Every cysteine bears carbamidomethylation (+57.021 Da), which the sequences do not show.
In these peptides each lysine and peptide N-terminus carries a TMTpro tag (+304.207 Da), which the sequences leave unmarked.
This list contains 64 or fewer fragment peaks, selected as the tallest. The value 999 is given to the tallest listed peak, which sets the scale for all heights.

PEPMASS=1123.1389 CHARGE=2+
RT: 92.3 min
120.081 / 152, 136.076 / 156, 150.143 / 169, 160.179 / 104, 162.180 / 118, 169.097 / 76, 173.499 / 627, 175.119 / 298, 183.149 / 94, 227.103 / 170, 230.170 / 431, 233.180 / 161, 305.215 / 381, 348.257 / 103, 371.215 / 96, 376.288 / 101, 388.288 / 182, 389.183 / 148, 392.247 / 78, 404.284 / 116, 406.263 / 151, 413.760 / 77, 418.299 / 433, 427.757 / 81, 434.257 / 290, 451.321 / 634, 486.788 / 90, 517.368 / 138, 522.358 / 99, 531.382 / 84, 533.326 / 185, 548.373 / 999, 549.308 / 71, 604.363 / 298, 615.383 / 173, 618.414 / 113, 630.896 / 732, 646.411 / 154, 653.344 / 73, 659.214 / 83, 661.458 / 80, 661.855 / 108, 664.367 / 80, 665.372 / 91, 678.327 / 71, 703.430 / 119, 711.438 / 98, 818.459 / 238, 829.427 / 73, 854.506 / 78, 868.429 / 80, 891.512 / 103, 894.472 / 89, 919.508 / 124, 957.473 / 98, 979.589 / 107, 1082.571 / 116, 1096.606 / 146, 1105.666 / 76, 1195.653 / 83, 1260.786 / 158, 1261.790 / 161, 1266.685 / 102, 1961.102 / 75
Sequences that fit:
  EVAVDTYLAGFNLPK	0.99
Modifications: only the fixed ones
Error: -0.8 ppm
Bond coverage: 12 of 14
Stretches of unproven order: G10-N12
Peak identities:
120.081 / 152 immonium F, 136.076 / 156 immonium Y, 150.143 / 169 none, 160.179 / 104 none, 162.180 / 118 none, 169.097 / 76 none, 173.499 / 627 none, 175.119 / 298 none, 183.149 / 94 none, 227.103 / 170 none, 230.170 / 431 none, 233.180 / 161 none, 305.215 / 381 cleaved tag, 348.257 / 103 none, 371.215 / 96 none, 376.288 / 101 none, 388.288 / 182 none, 389.183 / 148 none, 392.247 / 78 none, 404.284 / 116 none, 406.263 / 151 a1, 413.760 / 77 none, 418.299 / 433 none, 427.757 / 81 none, 434.257 / 290 b1, 451.321 / 634 y1, 486.788 / 90 none, 517.368 / 138 none, 522.358 / 99 none, 531.382 / 84 none, 533.326 / 185 b2, 548.373 / 999 y2, 549.308 / 71 none, 604.363 / 298 b3, 615.383 / 173 none, 618.414 / 113 none, 630.896 / 732 none, 646.411 / 154 none, 653.344 / 73 none, 659.214 / 83 none, 661.458 / 80 y3, 661.855 / 108 none, 664.367 / 80 none, 665.372 / 91 none, 678.327 / 71 none, 703.430 / 119 b4, 711.438 / 98 none, 818.459 / 238 b5, 829.427 / 73 none, 854.506 / 78 none, 868.429 / 80 none, 891.512 / 103 a6, 894.472 / 89 none, 919.508 / 124 b6, 957.473 / 98 none, 979.589 / 107 y6, 1082.571 / 116 b7, 1096.606 / 146 none, 1105.666 / 76 none, 1195.653 / 83 b8, 1260.786 / 158 none, 1261.790 / 161 none, 1266.685 / 102 b9, 1961.102 / 75 none

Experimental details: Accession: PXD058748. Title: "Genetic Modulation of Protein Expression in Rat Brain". The sample analysed here came from Rattus norvegicus. Proteolysis: trypsin. Peptides were fragmented with HCD and the spectra were recorded on Orbitrap Fusion.